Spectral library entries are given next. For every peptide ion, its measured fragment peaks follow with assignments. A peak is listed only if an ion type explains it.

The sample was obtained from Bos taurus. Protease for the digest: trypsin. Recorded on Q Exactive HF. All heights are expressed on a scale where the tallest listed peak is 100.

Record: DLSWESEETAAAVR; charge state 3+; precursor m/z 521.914
159.092 → 26 [imm(W)]
175.120 → 54 [y1]
201.123 → 100 [a2]
229.119 → 33 [b2]
345.224 → 24 [y3]
416.260 → 47 [y4]
487.295 → 28 [y5]
588.349 → 37 [y6]
717.391 → 13 [y7]
Confidence in the match: secure, 99%

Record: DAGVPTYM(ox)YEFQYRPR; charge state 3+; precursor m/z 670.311
159.076 → 11 [a2]
171.112 → 4 [internal PT-CO]
175.119 → 3 [y1]
187.071 → 23 [b2]
199.107 → 4 [internal PT]
244.092 → 55 [b3]
272.171 → 4 [y2]
315.165 → 15 [a4]
343.160 → 8 [b4]
579.786 → 2 [y8(2+)]
653.303 → 3 [y9(2+)]
702.836 → 5 [y10-CH4SO(2+)]
703.340 → 5 [y10-CH4SO(2+) isotope]
734.839 → 5 [y10(2+)]
753.362 → 5 [y11-CH4SO(2+)]
785.359 → 6 [y11(2+)]
801.887 → 100 [y12-CH4SO(2+)]
824.878 → 5 [y12-H2O(2+)]
825.372 → 6 [y12-NH3(2+)]
833.885 → 48 [y12(2+)]
849.426 → 3 [y6-NH3]
866.459 → 3 [y6]
879.932 → 6 [y14-CH4SO(2+)]
911.921 → 5 [y14(2+)]
1140.561 → 2 [y8-H2O]
1141.548 → 3 [y8-NH3]
Confidence in the match: secure, 99%

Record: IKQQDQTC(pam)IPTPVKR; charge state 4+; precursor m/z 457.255
171.113 → 16 [internal PT-CO]
175.119 → 21 [y1]
197.129 → 8 [internal PV]
199.108 → 11 [internal PT]
242.186 → 9 [b2]
248.105 → 6 [internal TC(pam)-CO]
250.170 → 10 [y4(2+)]
276.101 → 10 [internal TC(pam)]
307.167 → 8 [b5(2+)]
349.223 → 19 [y6(2+)]
492.787 → 7 [y8(2+)]
499.334 → 68 [y4]
598.829 → 6 [y10-NH3(2+)]
600.379 → 12 [y5]
679.426 → 16 [y6-H2O]
697.436 → 100 [y6]
810.520 → 9 [y7]
Confidence in the match: secure, 99%